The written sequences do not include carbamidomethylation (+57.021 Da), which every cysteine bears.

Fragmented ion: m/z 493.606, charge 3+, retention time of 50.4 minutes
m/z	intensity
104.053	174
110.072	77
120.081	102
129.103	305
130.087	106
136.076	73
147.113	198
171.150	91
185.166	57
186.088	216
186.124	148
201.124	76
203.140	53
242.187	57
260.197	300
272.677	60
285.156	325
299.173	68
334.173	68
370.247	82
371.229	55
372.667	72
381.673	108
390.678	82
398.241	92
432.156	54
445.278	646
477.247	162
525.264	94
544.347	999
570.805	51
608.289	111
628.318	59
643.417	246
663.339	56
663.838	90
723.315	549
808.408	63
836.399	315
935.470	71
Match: KYNAMDLVVGQLK (99%)
Theoretical neutral mass: 1477.7963 Da | Cleavages seen: 8 of 12 | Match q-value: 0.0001 | Protein match: Flagellar hook-associated protein 2 (fliD, Q884Y5) | Protein positions: 460-472 | Measured neutral mass: 1477.796 Da | Residues the ladder does not order: K1-A4, G10-Q11
Peak annotations:
immonium M	104.053
y1-H2O	129.103
y1-NH3	130.087
immonium Y	136.076
y1	147.113
internal NA	186.088
y2-H2O	242.187
y2	260.197
y5^2+	272.677
internal VGQ	285.156
internal GQL	299.173
y3-H2O	370.247
y3-NH3	371.229
internal VGQL	398.241
internal NAMD	432.156
y4	445.278
b4	477.247
y5	544.347
b5	608.289
y6	643.417
b6	723.315
a7	808.408
b7	836.399
b8	935.470

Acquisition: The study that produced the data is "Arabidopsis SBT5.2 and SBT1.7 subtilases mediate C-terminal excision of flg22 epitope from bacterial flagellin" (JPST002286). Sample details: organism: Arabidopsis thaliana; strain: Columbia; material: submerged culture medium; genotype: wild type; medium: B5 liquid medium with 1% sucrose; extract: Lys-C/trypsin digest. Proteolysis was carried out with trypsin. The fragmentation method was HCD, and the measurements were made on Q Exactive.